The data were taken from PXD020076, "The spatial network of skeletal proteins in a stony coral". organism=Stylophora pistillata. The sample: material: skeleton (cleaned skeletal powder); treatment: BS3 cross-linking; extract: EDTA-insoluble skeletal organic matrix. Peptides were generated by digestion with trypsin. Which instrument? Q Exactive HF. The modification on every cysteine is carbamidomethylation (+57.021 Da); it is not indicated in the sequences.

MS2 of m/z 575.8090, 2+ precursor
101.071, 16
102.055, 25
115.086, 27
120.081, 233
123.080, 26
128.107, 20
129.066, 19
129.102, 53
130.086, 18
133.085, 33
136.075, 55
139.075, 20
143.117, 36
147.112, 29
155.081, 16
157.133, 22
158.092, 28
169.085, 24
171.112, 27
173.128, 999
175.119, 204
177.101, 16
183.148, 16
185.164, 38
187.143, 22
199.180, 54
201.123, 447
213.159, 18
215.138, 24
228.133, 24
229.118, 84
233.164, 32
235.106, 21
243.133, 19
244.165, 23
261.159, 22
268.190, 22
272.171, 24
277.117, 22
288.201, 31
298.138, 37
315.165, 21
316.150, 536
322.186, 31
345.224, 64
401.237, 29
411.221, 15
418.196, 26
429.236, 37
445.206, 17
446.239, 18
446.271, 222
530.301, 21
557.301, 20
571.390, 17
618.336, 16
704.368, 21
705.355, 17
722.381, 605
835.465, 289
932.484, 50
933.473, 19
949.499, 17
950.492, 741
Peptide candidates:
#1 SLN[+0.9840]LFETGIR	near certain, 99%
Molecular formula: C51H83N13O17; Precursor mass error: +0.4 ppm; Matched intensity: 84%; Species: Stylophora pistillata; Precursor neutral mass: 1149.603 Da; Residues the ladder does not order: S1-L2, F5-E6
Labelled peaks: 102.06 is Imm-E; 120.08 is Imm-F; 143.12 is int. GI-CO; 158.09 is y1-NH3; 171.11 is int. GI; 173.13 is a2; 175.12 is y1; 201.12 is b2; 229.12 is int. LN[+0.9840]; 233.16 is int. LF-CO; 261.16 is int. LF; 277.12 is int. FE; 288.20 is y2; 298.14 is b3-H2O; 316.15 is b3; 345.22 is y3; 401.24 is a4; 411.22 is b4-H2O; 429.24 is b4; 446.27 is y4; 557.30 is y5-H2O; 704.37 is y6-H2O; 722.38 is y6; 835.47 is y7; 932.48 is y8-H2O; 933.47 is y8-NH3; 950.49 is y8